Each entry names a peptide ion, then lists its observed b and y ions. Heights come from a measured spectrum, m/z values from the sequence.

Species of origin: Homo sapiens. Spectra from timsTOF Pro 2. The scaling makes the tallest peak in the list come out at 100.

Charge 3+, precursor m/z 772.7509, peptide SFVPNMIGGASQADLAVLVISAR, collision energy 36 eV
* 235.11 <24.5> b2+
* 329.72 <23.3> y6++
* 333.19 <39.6> y3+
* 334.18 <44.9> b3+
* 379.25 <19.6> y7++
* 446.27 <43.7> y4+
* 545.27 <14.7> b5+
* 545.34 <100.0> y5+
* 628.37 <35.5> y12++
* 658.42 <79.2> y6+
* 676.31 <17.6> b6+
* 707.41 <18.4> y14++
* 757.49 <44.1> y7+
* 789.40 <35.1> b7+
* 820.97 <11.4> y17++
* 828.53 <77.1> y8+
* 846.42 <8.6> b8+
* 903.44 <24.1> b9+
* 941.61 <4.5> y9+
* 943.51 <11.0> y19++
* 974.48 <9.4> b10+
* 992.04 <27.8> y20++
* 1056.64 <9.8> y10+
* 1061.51 <4.1> b11+
* 1115.11 <4.1> y22++
* 1127.68 <17.6> y11+
* 1255.74 <9.4> y12+
* 1375.63 <20.8> b14+

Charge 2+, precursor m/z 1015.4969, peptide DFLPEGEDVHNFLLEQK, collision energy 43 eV
* 263.10 <33.3> b2+
* 376.19 <85.7> b3+
* 404.21 <73.0> y3+
* 473.24 <100.0> b4+
* 517.30 <39.7> y4+
* 630.38 <69.8> y5+
* 788.35 <71.4> b7+
* 891.49 <54.0> y7+
* 1400.61 <15.9> b12+
* 1626.78 <15.9> b14+

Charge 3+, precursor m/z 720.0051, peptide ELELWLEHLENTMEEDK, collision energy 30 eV
* 243.13 <47.2> b2+
* 372.18 <63.7> b3+
* 391.18 <12.1> y3+
* 433.68 <47.2> y7++
* 485.26 <62.6> b4+
* 520.22 <13.2> y4+
* 623.27 <72.5> y10++
* 651.27 <25.3> y5+
* 671.34 <11.0> b5+
* 687.80 <35.2> y11++
* 744.34 <100.0> y12++
* 752.31 <11.0> y6+
* 837.38 <61.5> y13++
* 866.36 <13.2> y7+
* 893.92 <56.1> y14++
* 958.44 <42.8> y15++
* 995.40 <36.3> y8+
* 1108.48 <13.2> y9+

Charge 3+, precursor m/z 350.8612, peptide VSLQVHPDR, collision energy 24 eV
* 387.20 <83.3> y3+
* 432.74 <43.8> y7++
* 524.26 <100.0> y4+
* 623.33 <83.3> y5+
* 751.38 <52.1> y6+

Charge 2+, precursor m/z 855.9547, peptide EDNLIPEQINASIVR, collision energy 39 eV
* 245.08 <66.1> b2+
* 359.12 <92.9> b3+
* 472.20 <46.4> b4+
* 474.30 <48.2> y4+
* 585.29 <100.0> b5+
* 1126.62 <50.0> y10+

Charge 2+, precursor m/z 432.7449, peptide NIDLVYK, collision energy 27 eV
* 310.18 <100.0> y2+
* 343.16 <18.7> b3+
* 409.24 <30.9> y3+
* 456.25 <37.4> b4+
* 522.33 <46.0> y4+
* 637.36 <72.7> y5+
* 750.44 <51.1> y6+

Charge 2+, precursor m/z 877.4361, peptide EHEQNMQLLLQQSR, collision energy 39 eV
* 390.21 <92.6> y3+
* 396.15 <87.1> b3+
* 518.27 <46.3> y4+
* 524.21 <81.5> b4+
* 631.35 <100.0> y5+
* 638.25 <46.3> b5+
* 744.44 <48.1> y6+
* 769.29 <51.9> b6+
* 857.52 <46.3> y7+
* 985.58 <18.5> y8+
* 1010.44 <44.4> b8+

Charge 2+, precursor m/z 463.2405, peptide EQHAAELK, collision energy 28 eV
* 260.20 <100.0> y2+
* 395.17 <18.4> b3+
* 460.28 <56.0> y4+
* 466.20 <9.6> b4+
* 531.31 <20.8> y5+
* 537.24 <35.2> b5+
* 666.28 <33.6> b6+
* 668.37 <21.6> y6+

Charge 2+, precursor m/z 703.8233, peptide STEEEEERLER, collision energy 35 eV
* 318.13 <88.7> b3+
* 573.35 <50.9> y4+
* 576.21 <100.0> b5+
* 702.39 <90.6> y5+
* 831.43 <45.3> y6+
* 834.30 <20.8> b7+
* 990.40 <24.5> b8+

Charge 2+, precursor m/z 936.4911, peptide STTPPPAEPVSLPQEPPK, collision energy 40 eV
* 341.22 <74.5> y3+
* 387.19 <39.2> b4+
* 484.24 <21.6> b5+
* 695.37 <78.4> y6+
* 781.37 <100.0> b8+
* 808.46 <47.1> y7+
* 977.49 <19.6> b10+
* 1091.61 <68.6> y10+
* 1388.74 <19.6> y13+
* 1485.79 <19.6> y14+

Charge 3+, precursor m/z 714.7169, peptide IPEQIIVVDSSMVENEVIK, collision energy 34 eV
* 415.73 <38.6> y7++
* 468.25 <16.6> b4+
* 481.25 <56.5> y8++
* 488.31 <17.9> y4+
* 524.77 <36.5> y9++
* 568.29 <15.9> y10++
* 581.33 <89.0> b5+
* 602.35 <27.6> y5+
* 625.80 <27.6> y11++
* 675.33 <31.0> y12++
* 694.41 <29.7> b6+
* 731.39 <55.2> y6+
* 793.48 <55.2> b7+
* 830.46 <100.0> y7+
* 892.55 <22.1> b8+
* 961.50 <6.9> y8+
* 1007.58 <16.6> b9+
* 1048.53 <25.5> y9+
* 1094.61 <27.6> b10+
* 1135.57 <17.2> y10+
* 1181.64 <32.4> b11+
* 1349.66 <7.6> y12+

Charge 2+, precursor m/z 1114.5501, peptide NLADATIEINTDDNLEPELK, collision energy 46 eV
* 389.24 <43.4> y3+
* 414.20 <50.9> b4+
* 485.24 <75.5> b5+
* 486.29 <96.2> y4+
* 586.28 <71.7> b6+
* 615.33 <100.0> y5+
* 699.37 <45.3> b7+
* 828.41 <52.8> b8+
* 941.49 <20.8> b9+
* 1287.61 <37.7> y11+

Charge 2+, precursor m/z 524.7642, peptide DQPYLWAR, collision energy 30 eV
* 244.09 <13.0> b2+
* 246.16 <7.2> y2+
* 432.24 <58.1> y3+
* 545.32 <28.1> y4+
* 708.38 <36.1> y5+
* 805.44 <100.0> y6+
* 933.49 <6.3> y7+